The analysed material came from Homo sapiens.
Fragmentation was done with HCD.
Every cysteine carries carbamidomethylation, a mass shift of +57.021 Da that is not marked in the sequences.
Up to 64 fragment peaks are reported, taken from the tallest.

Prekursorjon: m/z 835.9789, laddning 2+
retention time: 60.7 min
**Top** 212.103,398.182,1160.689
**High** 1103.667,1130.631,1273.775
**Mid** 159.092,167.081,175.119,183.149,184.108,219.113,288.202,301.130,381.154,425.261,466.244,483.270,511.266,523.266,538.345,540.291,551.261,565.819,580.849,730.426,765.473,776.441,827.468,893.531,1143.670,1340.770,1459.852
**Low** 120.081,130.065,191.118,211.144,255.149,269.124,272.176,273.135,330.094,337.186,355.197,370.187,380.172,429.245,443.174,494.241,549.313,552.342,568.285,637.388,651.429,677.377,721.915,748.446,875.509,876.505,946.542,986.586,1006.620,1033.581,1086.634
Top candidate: PNWLGPLQNLLHIR
How sure: 98%
Formula: C78H123N23O18
Bonds covered: 12 of 13
From protein: Glycosylated lysosomal membrane protein (GLMP, Q8WWB7)
Position in protein: 47-60
Species: Homo sapiens
Peak assignments: y10 1160.689, b2 212.103, b3 398.182, y9 1103.667, y11 1273.775, y3 425.261, y6 765.473, y12 1459.852, y7 893.531, a4 483.270, y4 538.345, b4 511.266, imm. W 159.092, y2 288.202, y10^2 580.849, y1 175.119, PL-CO internal 183.149, b5-NH3 551.261, y10-NH3 1143.670, y12^2 730.426, precursor-NH3^2 827.468, b3-NH3 381.154, a2 184.108, NW internal 301.130, a5 540.291, y5 651.429, y11^2 637.388, b5 568.285, PL internal 211.144, b4-NH3 494.241, a3 370.187, NW-CO internal 273.135, y8 1006.620, y9^2 552.342, y9-NH3 1086.634, y12-NH3^2 721.915, y7-NH3 876.505, y6-NH3 748.446, b3-H2O 380.172